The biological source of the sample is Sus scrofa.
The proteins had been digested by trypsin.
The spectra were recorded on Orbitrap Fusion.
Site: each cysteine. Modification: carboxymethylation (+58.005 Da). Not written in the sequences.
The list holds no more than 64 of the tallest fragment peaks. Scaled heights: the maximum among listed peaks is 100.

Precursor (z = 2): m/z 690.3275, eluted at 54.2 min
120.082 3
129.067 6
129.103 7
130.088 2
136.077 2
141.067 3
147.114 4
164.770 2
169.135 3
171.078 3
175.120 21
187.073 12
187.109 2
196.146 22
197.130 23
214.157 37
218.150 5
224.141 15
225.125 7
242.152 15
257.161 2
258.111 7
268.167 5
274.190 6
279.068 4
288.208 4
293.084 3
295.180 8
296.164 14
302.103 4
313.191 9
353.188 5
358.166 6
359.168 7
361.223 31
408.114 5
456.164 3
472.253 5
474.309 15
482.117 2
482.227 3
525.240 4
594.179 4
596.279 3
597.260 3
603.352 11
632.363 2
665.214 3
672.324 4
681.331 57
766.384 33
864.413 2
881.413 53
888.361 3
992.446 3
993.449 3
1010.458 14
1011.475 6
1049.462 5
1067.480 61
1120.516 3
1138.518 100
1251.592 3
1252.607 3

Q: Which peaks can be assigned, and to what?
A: 175.120 = y1; 274.190 = y2; 361.223 = y3; 474.309 = y4; 603.352 = y5; 766.384 = y6; 881.413 = y7; 1010.458 = y8; 1067.480 = y9; 1138.518 = y10; 1251.592 = y11; 242.152 = b2; 313.191 = b3; 257.161 = y2-NH3; 992.446 = y8-H2O; 1049.462 = y9-H2O; 525.240 = y9-H2O(2+); 1120.516 = y10-H2O; 224.141 = b2-H2O; 225.125 = b2-NH3; 295.180 = b3-H2O; 296.164 = b3-NH3; 353.188 = b4-NH3; 482.227 = b5-NH3; 596.279 = b6-H2O; 597.260 = b6-NH3; 214.157 = a2; 681.331 = precursor-H2O(2+); 129.067 = AG internal; 187.073 = GE internal; 187.109 = SV internal; 258.111 = AGE internal; 279.068 = DM[+31.9898] internal; 293.084 = M[+31.9898]E internal; 302.103 = GED internal; 408.114 = EDM[+31.9898] internal; 993.449 = y8-H2O 13C

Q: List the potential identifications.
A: {"QLAGEDM[+31.9898]EISVR": "90%"}